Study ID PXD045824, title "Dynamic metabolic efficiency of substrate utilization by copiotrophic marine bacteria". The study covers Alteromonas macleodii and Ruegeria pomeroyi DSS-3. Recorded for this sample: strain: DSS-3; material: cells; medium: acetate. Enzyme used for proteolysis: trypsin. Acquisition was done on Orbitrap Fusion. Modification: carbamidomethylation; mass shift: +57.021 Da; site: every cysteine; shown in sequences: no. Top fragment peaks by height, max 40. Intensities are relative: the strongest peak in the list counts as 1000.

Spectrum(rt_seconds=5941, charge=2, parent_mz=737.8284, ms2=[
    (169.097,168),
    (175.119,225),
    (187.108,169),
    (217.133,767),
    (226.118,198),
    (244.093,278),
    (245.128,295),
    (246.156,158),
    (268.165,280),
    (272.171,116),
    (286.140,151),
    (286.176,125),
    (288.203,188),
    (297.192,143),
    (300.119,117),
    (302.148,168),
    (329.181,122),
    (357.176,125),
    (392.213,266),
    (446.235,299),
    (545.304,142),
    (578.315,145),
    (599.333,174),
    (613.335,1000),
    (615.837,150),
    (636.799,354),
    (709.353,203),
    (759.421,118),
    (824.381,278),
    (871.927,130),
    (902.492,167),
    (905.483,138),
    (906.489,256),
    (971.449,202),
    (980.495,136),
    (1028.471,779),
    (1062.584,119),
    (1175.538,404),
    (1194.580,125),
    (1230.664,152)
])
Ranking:
- SDPFGFDMSVSSAK (confidence 99%)
Mods: none
Elemental formula: C64H95N15O23S
Share of listed intensity explained: 31%
Protein: DnaJ domain protein (SPO2850, Q5LPJ8)
Precursor neutral mass: 1473.642 Da
Marked peaks: b3 (300.119); int. PFG (302.148); y4 (392.213); y6 (578.315); y12++ (636.799); y7 (709.353); y8 (824.381); y9 (971.449); y10 (1028.471); y11 (1175.538)